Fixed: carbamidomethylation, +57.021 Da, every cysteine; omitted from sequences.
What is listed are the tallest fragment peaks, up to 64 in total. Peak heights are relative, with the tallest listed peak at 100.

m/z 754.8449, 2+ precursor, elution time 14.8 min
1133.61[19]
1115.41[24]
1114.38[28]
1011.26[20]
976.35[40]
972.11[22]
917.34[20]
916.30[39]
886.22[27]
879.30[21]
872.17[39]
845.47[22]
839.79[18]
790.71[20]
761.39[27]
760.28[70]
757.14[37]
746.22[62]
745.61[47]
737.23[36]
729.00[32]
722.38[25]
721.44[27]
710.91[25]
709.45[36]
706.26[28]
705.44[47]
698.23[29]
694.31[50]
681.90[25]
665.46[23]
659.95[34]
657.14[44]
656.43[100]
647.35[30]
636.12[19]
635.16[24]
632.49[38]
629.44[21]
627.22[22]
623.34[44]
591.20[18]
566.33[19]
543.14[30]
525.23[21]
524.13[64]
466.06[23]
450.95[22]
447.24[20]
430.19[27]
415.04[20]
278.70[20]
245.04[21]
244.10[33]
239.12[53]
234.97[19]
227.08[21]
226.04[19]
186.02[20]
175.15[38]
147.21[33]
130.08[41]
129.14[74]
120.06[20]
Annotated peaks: 175.15 = y1; 227.08 = b2-H2O; 415.04 = b4-H2O; 430.19 = y7^2+; 524.13 = y4; 525.23 = y4 13C; 623.34 = y5; 745.61 = precursor-H2O^2+; 760.28 = y6; 761.39 = y6 13C; 886.22 = b8; 916.30 = y8; 917.34 = y8 13C
Ranked matches:
  EDTSCGVHVSVYR (99%)
PTMs: only the fixed ones
Monoisotopic mass: 1507.6725 Da
Precursor error: +1.8 ppm
Explained intensity: 23%
Backbone bonds with an ion: 6 of 12
Species: Drosophila melanogaster
Measured neutral mass: 1507.675 Da

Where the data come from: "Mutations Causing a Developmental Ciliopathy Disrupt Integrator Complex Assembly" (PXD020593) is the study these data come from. The study's record names Drosophila melanogaster and Homo sapiens. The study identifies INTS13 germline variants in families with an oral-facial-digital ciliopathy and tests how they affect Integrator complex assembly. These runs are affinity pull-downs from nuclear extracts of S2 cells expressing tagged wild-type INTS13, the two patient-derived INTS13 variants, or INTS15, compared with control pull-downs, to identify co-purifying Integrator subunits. The proteins had been digested by trypsin. The instrument used was Orbitrap Fusion. Expect fragment mass errors of up to 0.5 m/z.